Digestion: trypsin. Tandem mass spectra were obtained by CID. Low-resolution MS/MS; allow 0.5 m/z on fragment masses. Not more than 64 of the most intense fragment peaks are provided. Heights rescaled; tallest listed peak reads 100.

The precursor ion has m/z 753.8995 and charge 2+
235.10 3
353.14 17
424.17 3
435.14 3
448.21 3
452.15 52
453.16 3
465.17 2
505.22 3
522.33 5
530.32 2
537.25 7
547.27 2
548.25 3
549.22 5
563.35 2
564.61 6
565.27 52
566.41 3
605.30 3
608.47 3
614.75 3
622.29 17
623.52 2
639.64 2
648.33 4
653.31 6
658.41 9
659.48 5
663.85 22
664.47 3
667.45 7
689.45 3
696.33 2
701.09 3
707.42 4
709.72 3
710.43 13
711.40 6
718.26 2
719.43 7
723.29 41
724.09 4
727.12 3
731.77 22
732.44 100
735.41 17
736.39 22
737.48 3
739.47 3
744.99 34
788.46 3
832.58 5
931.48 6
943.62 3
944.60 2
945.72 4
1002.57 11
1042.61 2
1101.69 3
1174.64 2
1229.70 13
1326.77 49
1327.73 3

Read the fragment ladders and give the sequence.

The precursor at m/z 753.8995, charge 2+, has a neutral mass of 1505.784 Da.

Reading the y ions from the C-terminus, with water plus a proton (19.018) as the start:
y 448.21: +429.19 = a stretch of undetermined residues
y 549.22: +101.01 = T
y 648.33: +99.11 = V
y 719.43: +71.10 = A
y 832.58: +113.15 = L/I
y 931.48: +98.90 = V
y 1002.57: +71.09 = A
y 1101.69: +99.12 = V
y 1229.70: +128.01 = a gap (could be K/Q, or A + G, in either order)
y 1326.77: +97.07 = P
Subtract the last y ion from the whole peptide (MH+): 180.02 = a stretch of undetermined residues

b-ion series, N-terminus onward, starting at 1.007 (a proton):
b 505.22: +504.21 = a stretch of undetermined residues
b 788.46: +283.24 = a gap (could be P + W, in either order)
b 1174.64: +386.18 = a stretch of undetermined residues
Step from the final b ion to the whole peptide (MH+ - H2O): 314.14 = a gap (could be K/Q + W, in either order)

From b 1174.64, y 448.21 and the neutral mass: 115.05 = D

The steps fix [180.02]P[128.01]VAVLAVTD[314.14], where a mass stands for residues that they leave open. Mass does not tell L from I, so L stands for either.

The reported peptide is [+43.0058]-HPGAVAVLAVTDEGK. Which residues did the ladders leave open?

[+43.0058]-H weighs 180.065, for the gap of 180.02.
GA weighs 128.059, for the gap of 128.01.
EGK weighs 314.159, for the gap of 314.14.
Total: 1505.784 Da calculated, 1505.784 Da from the precursor.

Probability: 90%
Assigned peaks: 1326.77 y14 | 744.99 p-H2O++ | 663.85 y14++ | 1229.70 y13 | 1002.57 y10 | 719.43 y7 | 931.48 y9 | 832.58 y8 | 549.22 y5 | 648.33 y6 | 788.46 b8 | 1101.69 y11 | 505.22 b5 | 1327.73 y14 isotope | 548.25 a6 | 448.21 y4 | 1174.64 b12